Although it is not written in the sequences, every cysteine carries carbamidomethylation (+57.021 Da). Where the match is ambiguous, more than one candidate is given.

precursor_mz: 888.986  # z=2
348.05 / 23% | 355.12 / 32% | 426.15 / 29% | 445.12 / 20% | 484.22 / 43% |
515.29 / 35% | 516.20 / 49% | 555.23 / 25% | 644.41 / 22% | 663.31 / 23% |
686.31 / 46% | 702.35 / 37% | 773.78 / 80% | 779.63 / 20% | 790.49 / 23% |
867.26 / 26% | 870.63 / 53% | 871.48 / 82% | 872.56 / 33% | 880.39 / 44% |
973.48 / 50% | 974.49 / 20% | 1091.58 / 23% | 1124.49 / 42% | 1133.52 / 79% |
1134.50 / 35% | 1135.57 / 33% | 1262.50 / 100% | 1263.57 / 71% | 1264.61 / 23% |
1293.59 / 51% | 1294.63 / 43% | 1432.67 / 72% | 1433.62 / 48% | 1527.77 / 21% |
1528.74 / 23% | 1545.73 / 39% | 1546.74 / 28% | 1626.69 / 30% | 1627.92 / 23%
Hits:
  K(+4)VIGIECSSISDYAVK(+4) | near certain, 99%
PTMs: a SILAC label on K1 and a SILAC label on K16
Theoretical neutral mass: 1775.9579 Da
Explained intensity: 63%
Bonds covered: 9 of 15
Neutral mass: 1775.957 Da
Fragment assignments:
y4 484.22
y6 686.31
y9 973.48
y10 1133.52
y11 1262.50
y13 1432.67
y14 1545.73
y14 2+ 773.78
b5 515.29
b6 644.41
b10 1091.58
b12 1293.59
b14 1527.77
b15 1626.69
y14-NH3 1528.74
precursor-H2O 2+ 880.39
y9 isotope 974.49
y10 isotope 1134.50
y11 isotope 1263.57
b12 isotope 1294.63
y13 isotope 1433.62
y14 isotope 1546.74

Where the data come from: Derived from Homo sapiens. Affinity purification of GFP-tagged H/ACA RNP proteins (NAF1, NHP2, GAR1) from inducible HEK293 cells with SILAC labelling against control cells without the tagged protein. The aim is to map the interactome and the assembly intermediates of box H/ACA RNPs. The sample: strain: Flp-In T-REx 293; material: cells; time: 3 h induction. The protease used was trypsin. For these measurements the instrument was LTQ Orbitrap Elite. Low-resolution MS/MS; allow 0.5 m/z on fragment masses.